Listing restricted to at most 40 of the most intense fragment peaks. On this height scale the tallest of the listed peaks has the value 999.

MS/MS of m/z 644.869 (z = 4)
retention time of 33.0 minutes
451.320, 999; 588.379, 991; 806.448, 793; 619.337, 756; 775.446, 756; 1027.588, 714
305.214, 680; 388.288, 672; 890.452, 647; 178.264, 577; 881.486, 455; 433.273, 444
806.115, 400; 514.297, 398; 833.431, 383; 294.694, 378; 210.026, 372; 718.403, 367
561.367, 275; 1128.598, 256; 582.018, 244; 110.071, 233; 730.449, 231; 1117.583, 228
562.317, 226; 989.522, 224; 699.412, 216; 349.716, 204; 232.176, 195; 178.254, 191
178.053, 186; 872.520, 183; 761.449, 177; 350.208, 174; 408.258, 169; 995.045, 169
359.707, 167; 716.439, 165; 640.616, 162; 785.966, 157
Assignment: [+304.2071]-QEGVDGVQK[+304.2071]PDVQHK[+304.2071], highly likely
Modified residues: a TMTpro tag on the N-terminus, a TMTpro tag on K9 and a TMTpro tag on K15 | Explained intensity: 72% | Bond coverage: 13 of 14 | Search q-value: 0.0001 | From protein: Alpha-1B-glycoprotein (A1bg, Q19LI2) | Location: 166-180 | Protein's organism: Mus musculus
Annotated peaks: {"451.320": "y1", "588.379": "y2", "619.337": "b3", "775.446": "b9++", "1027.588": "y6", "305.214": "whole tag", "890.452": "b6", "881.486": "b11++", "433.273": "b1", "514.297": "y6++", "833.431": "b5", "294.694": "y2++", "718.403": "b4", "561.367": "internal QK[+304.2071]", "582.018": "y10+++", "110.071": "imm(H)", "730.449": "y7++", "1117.583": "b8", "562.317": "b2", "989.522": "b7", "699.412": "y3-NH3", "872.520": "y10++", "350.208": "y3-NH3++", "408.258": "y4++", "995.045": "b13++", "716.439": "y3", "640.616": "precursor-NH3++++", "785.966": "y8-NH3++"}

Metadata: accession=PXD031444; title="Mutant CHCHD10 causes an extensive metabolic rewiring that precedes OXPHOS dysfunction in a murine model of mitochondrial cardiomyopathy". The sample originates from Mus musculus. Experimental condition: material: heart. The digestion used trypsin. The peptide ions were fragmented by HCD; the mass spectrometer was Orbitrap Fusion Lumos.